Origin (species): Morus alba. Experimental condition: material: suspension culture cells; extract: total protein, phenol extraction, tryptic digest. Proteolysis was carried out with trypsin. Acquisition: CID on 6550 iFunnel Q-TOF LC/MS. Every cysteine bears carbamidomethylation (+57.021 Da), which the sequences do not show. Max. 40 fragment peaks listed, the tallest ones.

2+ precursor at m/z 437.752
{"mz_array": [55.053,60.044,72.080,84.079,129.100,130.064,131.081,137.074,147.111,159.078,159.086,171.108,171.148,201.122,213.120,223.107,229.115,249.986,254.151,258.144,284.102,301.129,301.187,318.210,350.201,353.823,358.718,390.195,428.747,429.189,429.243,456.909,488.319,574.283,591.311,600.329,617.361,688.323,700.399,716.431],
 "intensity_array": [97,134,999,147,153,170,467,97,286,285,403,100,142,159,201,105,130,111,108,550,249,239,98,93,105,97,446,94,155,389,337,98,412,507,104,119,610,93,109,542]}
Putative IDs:
1. SAVEAVK[Carbamyl]K 90%
Modifications: carbamylation on K7; Explained intensity: 59%; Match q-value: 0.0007; Neutral mass: 873.489 Da; Stretches of unproven order: S1-A2, A5-V6
Identified fragments: 60.044 a(1), 72.080 imm. V, 129.100 y(1)-H2O, 131.081 a(2), 147.111 y(1), 159.078 b(2), 258.144 b(3), 301.187 y(2)-NH3, 318.210 y(2), 350.201 y(6)-NH3++, 358.718 y(6)++, 428.747 precursor-H2O++, 429.243 precursor-NH3++, 488.319 y(4), 600.329 y(5)-NH3, 617.361 y(5), 716.431 y(6)